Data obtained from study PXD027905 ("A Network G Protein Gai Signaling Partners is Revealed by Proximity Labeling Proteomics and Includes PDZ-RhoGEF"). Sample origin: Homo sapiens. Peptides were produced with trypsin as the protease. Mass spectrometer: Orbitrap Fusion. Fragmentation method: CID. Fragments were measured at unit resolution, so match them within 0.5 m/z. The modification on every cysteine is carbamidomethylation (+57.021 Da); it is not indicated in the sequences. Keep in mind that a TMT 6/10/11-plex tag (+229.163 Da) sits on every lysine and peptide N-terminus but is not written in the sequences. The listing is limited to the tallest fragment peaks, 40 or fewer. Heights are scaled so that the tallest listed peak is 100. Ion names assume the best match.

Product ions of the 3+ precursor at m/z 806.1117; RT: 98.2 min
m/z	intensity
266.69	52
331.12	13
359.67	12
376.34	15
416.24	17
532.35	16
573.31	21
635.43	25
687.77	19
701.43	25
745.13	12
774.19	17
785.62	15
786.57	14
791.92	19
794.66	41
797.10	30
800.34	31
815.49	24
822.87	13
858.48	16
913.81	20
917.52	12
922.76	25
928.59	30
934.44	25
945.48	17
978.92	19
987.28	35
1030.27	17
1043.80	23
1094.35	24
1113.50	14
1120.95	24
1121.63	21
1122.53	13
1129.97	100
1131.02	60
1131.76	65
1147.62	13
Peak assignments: 266.69 (y2++) | 331.12 (b1+) | 359.67 (y4++) | 376.34 (y1+) | 416.24 (a2+) | 532.35 (y2+) | 573.31 (b3+) | 635.43 (b9++) | 687.77 (y10++) | 701.43 (b4+) | 745.13 (y11++) | 785.62 (b12++) | 800.34 (parent-H2O+++) | 815.49 (b5+) | 858.48 (y13++) | 917.52 (y6-NH3+) | 922.76 (y14++) | 928.59 (b6+) | 987.28 (y15++) | 1043.80 (y16++) | 1147.62 (y8+)
Best hit: TIEQNINNLNVSEADRK [99%]
PTMs: only the fixed ones
Elemental formula: C96[13C]8H176N28[15N]2O35
Theoretical neutral mass: 2415.3123 Da
Bonds covered: 12 of 16
Order not fixed by the main ion series: N8-L9, N10-S12, A14-D15